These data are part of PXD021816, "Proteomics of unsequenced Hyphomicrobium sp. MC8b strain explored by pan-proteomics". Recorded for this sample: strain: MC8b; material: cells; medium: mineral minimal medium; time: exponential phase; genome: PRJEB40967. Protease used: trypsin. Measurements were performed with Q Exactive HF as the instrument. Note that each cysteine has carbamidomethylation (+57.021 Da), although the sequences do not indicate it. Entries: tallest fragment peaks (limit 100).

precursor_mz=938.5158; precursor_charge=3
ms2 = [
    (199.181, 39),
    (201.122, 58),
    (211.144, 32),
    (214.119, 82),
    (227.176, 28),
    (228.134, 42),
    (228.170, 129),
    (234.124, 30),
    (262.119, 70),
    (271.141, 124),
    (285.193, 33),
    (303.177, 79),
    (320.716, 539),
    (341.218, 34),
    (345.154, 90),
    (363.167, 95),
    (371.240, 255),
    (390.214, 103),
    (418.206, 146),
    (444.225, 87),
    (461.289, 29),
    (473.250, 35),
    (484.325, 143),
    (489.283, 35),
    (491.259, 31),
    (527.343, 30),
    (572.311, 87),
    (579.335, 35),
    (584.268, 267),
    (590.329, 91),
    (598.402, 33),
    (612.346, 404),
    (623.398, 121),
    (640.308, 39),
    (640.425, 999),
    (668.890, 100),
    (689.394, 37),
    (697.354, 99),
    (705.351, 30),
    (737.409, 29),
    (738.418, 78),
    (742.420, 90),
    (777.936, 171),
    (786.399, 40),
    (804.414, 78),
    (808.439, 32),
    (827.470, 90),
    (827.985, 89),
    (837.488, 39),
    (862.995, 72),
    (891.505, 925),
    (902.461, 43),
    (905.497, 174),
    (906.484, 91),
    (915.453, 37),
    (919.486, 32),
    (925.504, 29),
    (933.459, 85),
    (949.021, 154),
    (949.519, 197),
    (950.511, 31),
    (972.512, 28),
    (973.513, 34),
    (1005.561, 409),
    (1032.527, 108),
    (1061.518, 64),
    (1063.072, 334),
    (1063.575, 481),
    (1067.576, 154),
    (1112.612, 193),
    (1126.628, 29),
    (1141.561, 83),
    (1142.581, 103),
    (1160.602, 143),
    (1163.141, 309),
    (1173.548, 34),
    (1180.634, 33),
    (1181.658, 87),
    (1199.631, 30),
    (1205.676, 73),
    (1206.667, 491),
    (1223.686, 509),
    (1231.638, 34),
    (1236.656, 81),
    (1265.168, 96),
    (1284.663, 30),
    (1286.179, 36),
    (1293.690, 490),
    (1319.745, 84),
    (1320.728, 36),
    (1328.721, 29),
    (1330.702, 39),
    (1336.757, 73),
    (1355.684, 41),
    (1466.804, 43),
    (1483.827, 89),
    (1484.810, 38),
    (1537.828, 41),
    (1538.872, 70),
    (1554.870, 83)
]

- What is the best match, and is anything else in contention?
  1) VKGGFTVDLDGAVAFLPGSQVDIRPVR: 99%

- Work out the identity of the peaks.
  - 201.122: int TV
- 211.144: b(2)-NH3
- 228.134: int QV
- 228.170: b(2)
- 262.119: int GGF
- 285.193: b(3)
- 320.716: y(5)++
- 363.167: int GGFT
- 371.240: y(3)
- 390.214: int KGGF
- 461.289: a(5)
- 489.283: b(5)
- 527.343: y(4)
- 572.311: b(6)-H2O
- 584.268: int PGSQVD
- 590.329: b(6)
- 612.346: y(11)++
- 623.398: y(5)-NH3
- 640.425: y(5)
- 668.890: y(12)++
- 689.394: b(7)
- 738.418: y(6)-NH3
- 742.420: y(13)++
- 777.936: y(14)++
- 786.399: b(8)-H2O
- 804.414: b(8)
- 827.470: y(15)++
- 837.488: y(7)-NH3
- 862.995: y(16)++
- 891.505: y(17)++
- 905.497: y(26)+++
- 949.021: y(18)++
- 949.519: y(18)++ isotope
- 1005.561: y(19)++
- 1032.527: b(10)
- 1063.072: y(20)++
- 1063.575: y(20)++ isotope
- 1112.612: y(21)++
- 1126.628: y(10)
- 1142.581: b(12)-H2O
- 1160.602: b(12)
- 1163.141: y(22)++
- 1205.676: y(11)-H2O
- 1206.667: y(11)-NH3
- 1223.686: y(11)
- 1236.656: y(23)++
- 1265.168: y(24)++
- 1284.663: y(25)-H2O++
- 1293.690: y(25)++
- 1319.745: y(12)-NH3
- 1330.702: b(14)
- 1336.757: y(12)
- 1466.804: y(13)-NH3
- 1483.827: y(13)
- 1537.828: y(14)-NH3
- 1554.870: y(14)